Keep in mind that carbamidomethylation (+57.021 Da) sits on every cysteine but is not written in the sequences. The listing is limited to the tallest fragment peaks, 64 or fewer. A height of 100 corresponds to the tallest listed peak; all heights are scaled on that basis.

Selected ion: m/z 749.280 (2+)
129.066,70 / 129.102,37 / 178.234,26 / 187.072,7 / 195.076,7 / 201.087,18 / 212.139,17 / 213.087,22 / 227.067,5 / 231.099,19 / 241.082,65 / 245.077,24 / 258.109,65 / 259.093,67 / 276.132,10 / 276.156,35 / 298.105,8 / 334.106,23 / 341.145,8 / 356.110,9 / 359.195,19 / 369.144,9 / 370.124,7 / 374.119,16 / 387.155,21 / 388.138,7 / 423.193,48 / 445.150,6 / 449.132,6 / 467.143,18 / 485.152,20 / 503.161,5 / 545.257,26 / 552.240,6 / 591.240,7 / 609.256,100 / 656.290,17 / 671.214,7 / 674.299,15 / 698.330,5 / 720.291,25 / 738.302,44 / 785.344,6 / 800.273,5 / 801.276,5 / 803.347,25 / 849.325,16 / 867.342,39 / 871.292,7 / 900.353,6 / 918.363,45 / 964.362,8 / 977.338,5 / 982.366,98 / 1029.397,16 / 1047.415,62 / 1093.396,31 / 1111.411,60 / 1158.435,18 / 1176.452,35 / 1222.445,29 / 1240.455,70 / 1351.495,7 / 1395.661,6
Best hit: GAEEEDEEGEM(+15.99)KE
Probability correct: 99%
PTMs: oxidation on M11 | Chemical formula: C57H88N14O31S | Monoisotopic mass: 1496.5461 Da | Bond coverage: 10 of 12 | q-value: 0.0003 | From protein: Sm protein F (LOC118272571, A0A2H1WM16) | Protein positions: 76-88 | Species: Spodoptera frugiperda | Residues whose order the peaks leave open: G1-A2, K12-E13
Identified fragments:
m/z 129.066: b2
m/z 187.072: internal EG
m/z 201.087: internal AE
m/z 227.067: internal ED-H2O
m/z 231.099: internal EE-CO
m/z 241.082: internal EE-H2O
m/z 245.077: internal ED
m/z 258.109: b3
m/z 259.093: internal EE
m/z 276.156: y2
m/z 334.106: internal GEM(+15.99)
m/z 356.110: internal EED-H2O
m/z 359.195: y3-CH4SO
m/z 369.144: b4-H2O
m/z 370.124: internal EEE-H2O
m/z 374.119: internal EED
m/z 387.155: b4
m/z 388.138: internal EEE
m/z 423.193: y3
m/z 503.161: internal EEED
m/z 545.257: y5-CH4SO
m/z 552.240: y4
m/z 609.256: y5
m/z 674.299: y6-CH4SO
m/z 720.291: y6-H2O
m/z 738.302: y6
m/z 803.347: y7-CH4SO
m/z 849.325: y7-H2O
m/z 867.342: y7
m/z 871.292: b8-H2O
m/z 964.362: y8-H2O
m/z 982.366: y8
m/z 1047.415: y9-CH4SO
m/z 1093.396: y9-H2O
m/z 1111.411: y9
m/z 1176.452: y10-CH4SO
m/z 1222.445: y10-H2O
m/z 1240.455: y10
m/z 1351.495: y11-H2O

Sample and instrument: Organisms in this study: Spodoptera frugiperda and Trichoplusia ni. Sample details: strain: High Five; material: cells; extract: tryptic peptides, high pH reversed-phase prefractionated; method: MaxQuant Andromeda peak list, HCD FTMS. Digest: trypsin. Charge deconvolution was applied to those fragments whose charge was readable.